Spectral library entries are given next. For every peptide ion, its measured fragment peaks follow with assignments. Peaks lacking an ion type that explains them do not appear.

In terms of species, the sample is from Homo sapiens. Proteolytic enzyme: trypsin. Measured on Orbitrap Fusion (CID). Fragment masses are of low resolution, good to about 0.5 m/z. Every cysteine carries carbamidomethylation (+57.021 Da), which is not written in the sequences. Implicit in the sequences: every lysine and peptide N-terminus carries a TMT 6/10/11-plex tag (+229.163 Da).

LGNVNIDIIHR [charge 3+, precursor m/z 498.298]
175.1|13[y1] 269.8|14[y4^2]
307.2|17[b4^2] 312.1|23[y2]
327.2|11[y5^2 or y8^3] 343.2|15[b1]
364.3|21[b5^2] 383.8|27[y6^2]
400.3|2[b2] 420.9|21[b6^2]
425.2|58[y3] 426.2|14[y3 M+1]
490.4|10[y8^2] 514.3|59[b3]
515.3|16[b3 M+1] 538.3|36[y4]
539.4|13[y4 M+1] 613.5|40[b4]
614.4|17[b4 M+1] 653.4|100[y5]
654.3|39[y5 M+1] 660.0|15[b10^2]
727.5|78[b5] 728.4|36[b5 M+1]
766.5|28[y6] 767.5|12[y6 M+1]
840.6|5[b6] 880.6|7[y7]
955.5|17[b7] 956.6|9[b7 M+1]
Match confidence: 99%

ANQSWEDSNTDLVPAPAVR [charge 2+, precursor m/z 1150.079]
442.3|11[y4] 543.5|10[b3]
610.4|73[y6] 630.4|8[b4]
709.3|13[y7] 788.4|12[a5]
816.4|11[b5] 817.4|5[b5 M+1]
822.5|91[y8] 823.7|13[y8 M+1]
920.5|7[y9-17] 937.5|11[y9]
945.5|21[b6] 1038.6|6[y10]
1043.5|12[b7-17] 1060.5|100[b7]
1061.4|12[b7 M+1] 1119.6|9[a8]
1141.4|16[parent-18^2] 1239.7|82[y12]
1240.8|15[y12 M+1] 1261.6|13[b9]
1354.7|26[y13] 1459.6|5[b11-18]
1460.7|5[b11-17] 1465.8|10[y14-18]
1477.7|70[b11] 1483.7|5[y14]
1590.8|24[b12] 1669.9|6[y15]
1671.7|6[b13-18] 1689.8|60[b13]
1690.7|8[b13 M+1] 1857.9|7[b15]
Match confidence: 99%

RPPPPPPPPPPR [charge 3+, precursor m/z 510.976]
330.7|22[y6^2] 339.4|49[b4^2]
358.3|10[a1] 379.3|26[y7^2]
386.2|15[b1] 387.8|100[b5^2]
436.4|89[b6^2] 466.2|33[y4]
484.6|82[b7^2] 504.9|61[parent-18^3]
533.5|21[b8^2] 563.3|32[y5]
564.2|14[y5 M+1] 630.6|11[b10^2]
660.4|63[y6] 661.3|16[y6 M+1]
757.4|35[y7] 854.5|8[y8]
Match confidence: 99%

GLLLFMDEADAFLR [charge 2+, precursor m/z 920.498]
372.2|19[a2] 400.2|22[b2]
506.3|94[y4] 507.3|14[y4 M+1]
513.4|81[b3] 514.4|8[b3 M+1]
598.4|8[a4] 626.5|64[b4]
627.5|10[b4 M+1] 773.7|42[b5]
821.5|95[y7] 822.4|17[y7 M+1]
876.5|20[a6] 904.6|32[b6]
905.7|10[b6 M+1] 911.5|28[parent-18^2]
936.3|31[y8] 1019.6|100[b7]
1020.4|13[b7 M+1] 1067.5|17[y9]
1148.6|18[b8] 1214.5|61[y10]
1215.7|23[y10 M+1] 1219.6|15[b9]
1327.7|38[y11] 1334.7|98[b10]
1335.6|32[b10 M+1] 1405.8|7[b11]
1440.9|28[y12] 1441.9|8[y12 M+1]
1552.8|14[b12] 1553.8|10[y13]
1665.8|11[b13]
Match confidence: 99%